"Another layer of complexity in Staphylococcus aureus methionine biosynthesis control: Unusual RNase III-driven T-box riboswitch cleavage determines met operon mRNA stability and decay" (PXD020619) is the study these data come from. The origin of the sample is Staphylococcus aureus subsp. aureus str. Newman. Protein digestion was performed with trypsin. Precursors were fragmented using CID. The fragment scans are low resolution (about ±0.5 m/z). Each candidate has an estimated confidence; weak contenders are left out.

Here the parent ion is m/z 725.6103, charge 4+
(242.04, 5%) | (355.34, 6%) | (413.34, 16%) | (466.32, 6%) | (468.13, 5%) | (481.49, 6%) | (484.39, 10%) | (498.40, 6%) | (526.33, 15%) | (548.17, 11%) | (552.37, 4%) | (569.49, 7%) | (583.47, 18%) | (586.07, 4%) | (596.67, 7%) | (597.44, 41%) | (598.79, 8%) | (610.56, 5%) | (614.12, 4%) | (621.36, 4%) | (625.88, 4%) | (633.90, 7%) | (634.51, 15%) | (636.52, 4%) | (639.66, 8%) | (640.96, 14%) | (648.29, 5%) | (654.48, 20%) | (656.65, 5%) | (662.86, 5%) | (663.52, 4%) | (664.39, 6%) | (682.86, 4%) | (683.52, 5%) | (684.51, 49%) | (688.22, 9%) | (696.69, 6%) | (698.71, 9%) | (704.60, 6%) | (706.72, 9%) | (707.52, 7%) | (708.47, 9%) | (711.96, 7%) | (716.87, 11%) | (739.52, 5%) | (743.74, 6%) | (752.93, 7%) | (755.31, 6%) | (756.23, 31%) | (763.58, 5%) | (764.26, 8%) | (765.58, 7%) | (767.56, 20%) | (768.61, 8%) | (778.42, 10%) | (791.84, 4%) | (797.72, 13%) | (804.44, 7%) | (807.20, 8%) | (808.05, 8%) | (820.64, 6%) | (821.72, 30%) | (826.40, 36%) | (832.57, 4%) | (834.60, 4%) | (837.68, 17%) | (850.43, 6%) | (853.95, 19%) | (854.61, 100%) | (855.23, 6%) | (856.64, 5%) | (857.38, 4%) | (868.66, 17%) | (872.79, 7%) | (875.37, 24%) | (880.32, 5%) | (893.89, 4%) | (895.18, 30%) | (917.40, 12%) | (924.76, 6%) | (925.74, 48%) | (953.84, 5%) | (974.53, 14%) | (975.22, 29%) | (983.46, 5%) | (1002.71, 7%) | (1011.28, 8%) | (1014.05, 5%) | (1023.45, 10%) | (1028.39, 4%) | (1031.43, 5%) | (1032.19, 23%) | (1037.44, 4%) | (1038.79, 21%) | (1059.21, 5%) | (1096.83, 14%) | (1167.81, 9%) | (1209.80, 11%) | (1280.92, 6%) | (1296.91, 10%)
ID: EFFGSSQLSQFMDQANPLAELTHK[+8.0142]R[+10.0083], probability 99%
Monoisotopic mass: 2898.4089 Da; Precursor error: +1.1 ppm; Intensity explained: 26%; From protein: DNA-directed RNA polymerase subunit beta (rpoB, A6QEJ4); Protein's organism: Staphylococcus aureus; Order not fixed by the main ion series: E1-F2, S6-Q7, N16-R25
Labelled peaks: 548.17 is y14^3, 597.44 is y15^3, 598.79 is y10^2, 634.51 is y11^2, 654.48 is y5-18, 698.71 is y12^2, 706.72 is y18^3, 756.23 is y13^2, 778.42 is y20^3, 807.20 is y21^3, 821.72 is y14^2, 826.40 is y22^3, 875.37 is y23^3, 895.18 is y15^2, 983.46 is b9, 1002.71 is y17^2, 1059.21 is y18^2